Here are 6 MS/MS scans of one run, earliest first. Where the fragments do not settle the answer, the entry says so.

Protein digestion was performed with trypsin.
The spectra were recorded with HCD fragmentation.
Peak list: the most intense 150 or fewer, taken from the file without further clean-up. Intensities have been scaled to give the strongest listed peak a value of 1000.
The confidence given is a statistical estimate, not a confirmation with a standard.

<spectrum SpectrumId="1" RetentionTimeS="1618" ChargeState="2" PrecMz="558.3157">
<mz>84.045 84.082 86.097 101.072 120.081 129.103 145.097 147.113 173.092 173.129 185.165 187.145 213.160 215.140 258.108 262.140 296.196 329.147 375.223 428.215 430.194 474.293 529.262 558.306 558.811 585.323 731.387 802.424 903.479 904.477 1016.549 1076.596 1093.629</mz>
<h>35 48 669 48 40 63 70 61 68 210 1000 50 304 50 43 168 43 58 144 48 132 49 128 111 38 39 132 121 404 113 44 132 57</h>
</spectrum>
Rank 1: VLTAEQVIDK, probability 99%
Monoisotopic mass: 1114.6234 Da
Specificity: one end was not made by the enzyme
Annotated peaks:
* 185.165 = a2
* 86.097 = imm(L/I)
* 903.479 = y8
* 213.160 = b2
* 262.140 = y2
* 375.223 = y3
* 731.387 = y6
* 430.194 = internal TAEQ
* 802.424 = y7
* 904.477 = y8 iso1
* 145.097 = internal TA-CO
* 173.092 = internal TA
* 129.103 = y1-H2O
* 147.113 = y1
* 329.147 = internal AEQ
* 215.140 = internal LT
* 187.145 = internal LT-CO
* 474.293 = y4
* 101.072 = imm(Q)
* 428.215 = internal AEQV
* 84.082 = imm(K-NH3)
* 258.108 = internal EQ
* 296.196 = b3-H2O
* 585.323 = y5-NH3
* 84.045 = imm(E-H2O)

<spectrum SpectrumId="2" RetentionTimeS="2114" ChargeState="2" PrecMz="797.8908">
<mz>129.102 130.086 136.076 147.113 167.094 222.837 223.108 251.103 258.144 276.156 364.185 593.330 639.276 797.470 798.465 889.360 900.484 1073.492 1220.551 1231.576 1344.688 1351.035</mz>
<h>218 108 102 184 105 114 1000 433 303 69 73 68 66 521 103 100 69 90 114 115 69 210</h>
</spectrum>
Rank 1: SYLSDEH(+57.02)IAFVEK, probability 70%
Annotated peaks:
* 223.108 = a2
* 251.103 = b2
* 258.144 = y2-H2O
* 129.102 = y1-H2O
* 147.113 = y1
* 1231.576 = y10
* 1220.551 = b10
* 130.086 = y1-NH3
* 136.076 = imm(Y)
* 889.360 = b7
* 1073.492 = b9
* 364.185 = b3
* 276.156 = y2
* 1344.688 = y11
* 900.484 = y7
* 593.330 = y5

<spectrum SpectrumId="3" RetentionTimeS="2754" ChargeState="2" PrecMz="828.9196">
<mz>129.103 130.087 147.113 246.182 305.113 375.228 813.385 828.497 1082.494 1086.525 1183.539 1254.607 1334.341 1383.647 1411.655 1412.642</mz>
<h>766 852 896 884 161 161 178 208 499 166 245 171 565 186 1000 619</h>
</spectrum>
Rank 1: Q(-17.03)DVPSFRPGDTVEVK, probability 35%
Annotated peaks:
* 1411.655 = b13
* 147.113 = y1
* 246.182 = y2
* 130.087 = y1-NH3
* 129.103 = y1-H2O
* 1082.494 = b10
* 1183.539 = b11
* 813.385 = b7
* 375.228 = y3

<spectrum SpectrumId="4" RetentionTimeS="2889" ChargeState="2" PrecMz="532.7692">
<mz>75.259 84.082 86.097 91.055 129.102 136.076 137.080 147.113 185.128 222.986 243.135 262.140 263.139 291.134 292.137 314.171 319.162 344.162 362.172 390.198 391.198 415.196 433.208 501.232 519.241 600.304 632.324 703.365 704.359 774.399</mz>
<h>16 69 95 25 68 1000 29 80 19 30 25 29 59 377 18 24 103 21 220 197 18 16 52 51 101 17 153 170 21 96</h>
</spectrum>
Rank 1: (+27.99)-VYAAIEAGDK, probability 85%
Monoisotopic mass: 1063.5186 Da
Annotated peaks:
* 136.076 = imm(Y)
* 291.134 = b2
* 362.172 = b3
* 390.198 = y4
* 703.365 = y7
* 632.324 = y6
* 319.162 = y3
* 519.241 = y5
* 774.399 = y8
* 86.097 = imm(L/I)
* 147.113 = y1
* 84.082 = imm(K-NH3)
* 129.102 = y1-H2O
* 263.139 = a2
* 433.208 = b4
* 501.232 = y5-H2O
* 262.140 = y2
* 137.080 = imm(Y) iso1
* 243.135 = internal IE
* 314.171 = internal AIE
* 344.162 = b3-H2O
* 185.128 = internal AI
* 391.198 = y4 iso1
* 292.137 = b2 iso1
* 415.196 = b4-H2O

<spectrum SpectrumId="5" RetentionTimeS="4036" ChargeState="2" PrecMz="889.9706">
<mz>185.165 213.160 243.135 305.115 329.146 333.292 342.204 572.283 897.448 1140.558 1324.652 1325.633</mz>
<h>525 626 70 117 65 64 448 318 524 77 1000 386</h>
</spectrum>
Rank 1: VIELPSGSVPIDFSYR, probability 90%
Monoisotopic mass: 1777.9251 Da
Specificity: one end was not made by the enzyme
Annotated peaks:
* 1324.652 = y12
* 213.160 = b2
* 185.165 = a2
* 897.448 = y7
* 342.204 = b3
* 572.283 = y4
* 243.135 = internal IE
* 329.146 = internal PSGS

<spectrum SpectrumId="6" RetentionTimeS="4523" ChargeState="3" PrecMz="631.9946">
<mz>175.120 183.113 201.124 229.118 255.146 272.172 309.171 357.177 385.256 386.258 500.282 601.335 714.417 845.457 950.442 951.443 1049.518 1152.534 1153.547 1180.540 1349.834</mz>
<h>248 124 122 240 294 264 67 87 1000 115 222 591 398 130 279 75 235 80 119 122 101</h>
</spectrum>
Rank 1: LDQITVEEVMLTDIPR plus a sodium ion in place of a proton (+21.982 Da), site not determined, probability 90%
Annotated peaks:
* 385.256 = y3
* 601.335 = y5
* 714.417 = y6
* 255.146 = y2-NH3
* 950.442 = b8
* 272.172 = y2
* 175.120 = y1
* 229.118 = b2
* 1049.518 = b9
* 500.282 = y4
* 845.457 = y7
* 1180.540 = b10
* 201.124 = a2
* 386.258 = y3 iso1
* 357.177 = b3
* 951.443 = b8 iso1